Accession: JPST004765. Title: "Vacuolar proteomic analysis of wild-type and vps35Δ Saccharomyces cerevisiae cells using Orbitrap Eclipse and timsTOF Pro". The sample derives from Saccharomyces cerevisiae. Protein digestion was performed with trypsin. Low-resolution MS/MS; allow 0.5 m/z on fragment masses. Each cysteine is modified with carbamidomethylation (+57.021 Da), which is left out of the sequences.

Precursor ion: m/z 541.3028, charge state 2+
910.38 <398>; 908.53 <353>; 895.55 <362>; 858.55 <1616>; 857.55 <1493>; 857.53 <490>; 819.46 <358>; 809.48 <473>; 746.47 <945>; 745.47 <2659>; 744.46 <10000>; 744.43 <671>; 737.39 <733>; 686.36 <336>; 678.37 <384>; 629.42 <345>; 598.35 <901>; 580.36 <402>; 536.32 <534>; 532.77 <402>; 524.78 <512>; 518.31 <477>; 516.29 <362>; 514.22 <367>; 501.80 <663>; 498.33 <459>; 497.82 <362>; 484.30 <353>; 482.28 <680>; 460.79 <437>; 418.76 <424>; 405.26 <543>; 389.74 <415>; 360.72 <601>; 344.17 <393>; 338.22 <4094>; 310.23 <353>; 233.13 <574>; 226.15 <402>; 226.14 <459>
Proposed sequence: SHIPTNSVVK 0.99
Chemical formula: C47H80N14O15
Explained intensity: 58%
Cleavages seen: 5 of 9
Neutral mass: 1080.591 Da
Fragment annotation:
910.38 <398> "?"; 908.53 <353> "?"; 895.55 <362> "?"; 858.55 <1616> "?"; 857.55 <1493> "y8"; 857.53 <490> "?"; 819.46 <358> "b8-NH3"; 809.48 <473> "?"; 746.47 <945> "?"; 745.47 <2659> "y7 M+1"; 744.46 <10000> "y7"; 744.43 <671> "?"; 737.39 <733> "b7"; 686.36 <336> "?"; 678.37 <384> "?"; 629.42 <345> "y6-H2O"; 598.35 <901> "?"; 580.36 <402> "?"; 536.32 <534> "b5"; 532.77 <402> "?"; 524.78 <512> "?"; 518.31 <477> "b5-H2O"; 516.29 <362> "?"; 514.22 <367> "?"; 501.80 <663> "?"; 498.33 <459> "?"; 497.82 <362> "y9^2+"; 484.30 <353> "?"; 482.28 <680> "?"; 460.79 <437> "?"; 418.76 <424> "?"; 405.26 <543> "?"; 389.74 <415> "?"; 360.72 <601> "?"; 344.17 <393> "?"; 338.22 <4094> "b3"; 310.23 <353> "a3"; 233.13 <574> "?"; 226.15 <402> "?"; 226.14 <459> "?"